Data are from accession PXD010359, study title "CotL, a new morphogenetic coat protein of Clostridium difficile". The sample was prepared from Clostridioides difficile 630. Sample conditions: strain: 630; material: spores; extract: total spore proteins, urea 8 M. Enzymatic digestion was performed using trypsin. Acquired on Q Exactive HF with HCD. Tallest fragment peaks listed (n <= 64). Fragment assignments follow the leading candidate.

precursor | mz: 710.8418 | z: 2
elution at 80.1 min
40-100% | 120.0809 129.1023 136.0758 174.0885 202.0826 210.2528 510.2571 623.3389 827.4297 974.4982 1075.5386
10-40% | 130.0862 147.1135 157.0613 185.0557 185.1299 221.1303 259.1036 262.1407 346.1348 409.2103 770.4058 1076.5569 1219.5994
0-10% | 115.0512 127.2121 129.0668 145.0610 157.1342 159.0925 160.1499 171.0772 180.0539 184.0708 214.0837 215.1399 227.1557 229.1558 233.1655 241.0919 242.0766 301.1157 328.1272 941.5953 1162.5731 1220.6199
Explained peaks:
ion	m/z
y1	147.1135
y2	262.1407
y3	409.2103
y4	510.2571
y5	623.3389
y6	770.4058
y7	827.4297
y8	974.4982
y9	1075.5386
y10	1162.5731
y11	1219.5994
b2	202.0826
b3	259.1036
b4	346.1348
y1-H2O	129.1023
y1-NH3	130.0862
b2-H2O	184.0708
b2-NH3	185.0557
b3-H2O	241.0919
b3-NH3	242.0766
b4-H2O	328.1272
a2	174.0885
internal-SG	145.0610
internal-IT	215.1399
Imm-F	120.0809
What it could be: {"NSGSTFGFITFDK": 0.99}
Mods: none; Calculated monoisotopic mass: 1419.6670 Da; Precursor mass error: +1.4 ppm; Matched intensity: 75%; Backbone bonds with an ion: 11 of 12; From protein: tRNA 2-selenouridine synthase,selenophosphate-dependent Rhodanese-like domain protein (CD630_13250, Q18BI8); Protein positions: 175-187; Precursor neutral mass: 1419.669 Da